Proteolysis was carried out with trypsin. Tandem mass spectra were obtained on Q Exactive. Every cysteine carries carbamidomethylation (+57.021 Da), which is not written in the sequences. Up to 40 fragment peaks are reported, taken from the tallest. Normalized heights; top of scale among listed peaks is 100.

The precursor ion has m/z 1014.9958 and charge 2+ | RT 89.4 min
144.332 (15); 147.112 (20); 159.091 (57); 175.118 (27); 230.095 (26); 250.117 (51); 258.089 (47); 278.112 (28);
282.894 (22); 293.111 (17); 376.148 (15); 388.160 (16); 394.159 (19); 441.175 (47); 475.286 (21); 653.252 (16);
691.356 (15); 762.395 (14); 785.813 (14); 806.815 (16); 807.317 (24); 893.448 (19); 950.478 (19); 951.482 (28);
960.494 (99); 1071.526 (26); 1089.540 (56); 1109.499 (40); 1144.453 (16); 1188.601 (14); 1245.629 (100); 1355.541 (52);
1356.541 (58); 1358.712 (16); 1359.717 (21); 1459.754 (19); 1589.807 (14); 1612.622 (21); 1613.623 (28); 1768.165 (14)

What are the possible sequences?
{"NYYETLGVEPTATDSQIK": 0.99}

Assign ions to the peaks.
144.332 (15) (n/a); 147.112 (20) (y1); 159.091 (57) (n/a); 175.118 (27) (n/a); 230.095 (26) (n/a); 250.117 (51) (a2); 258.089 (47) (n/a); 278.112 (28) (b2);
282.894 (22) (n/a); 293.111 (17) (YE internal); 376.148 (15) (YET-H2O internal); 388.160 (16) (n/a); 394.159 (19) (YET internal); 441.175 (47) (b3); 475.286 (21) (y4); 653.252 (16) (b5-H2O);
691.356 (15) (y6); 762.395 (14) (y7); 785.813 (14) (n/a); 806.815 (16) (n/a); 807.317 (24) (n/a); 893.448 (19) (n/a); 950.478 (19) (n/a); 951.482 (28) (n/a);
960.494 (99) (y9); 1071.526 (26) (y10-H2O); 1089.540 (56) (y10); 1109.499 (40) (n/a); 1144.453 (16) (n/a); 1188.601 (14) (y11); 1245.629 (100) (y12); 1355.541 (52) (n/a);
1356.541 (58) (n/a); 1358.712 (16) (y13); 1359.717 (21) (y13 M+1); 1459.754 (19) (y14); 1589.807 (14) (n/a); 1612.622 (21) (n/a); 1613.623 (28) (n/a); 1768.165 (14) (n/a)

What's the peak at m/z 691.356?
m/z 691.356, ion y6, the last 6 residues (TDSQIK), charge 1+.

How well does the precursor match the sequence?
Expected m/z 1014.9917; deviation +4.1 ppm.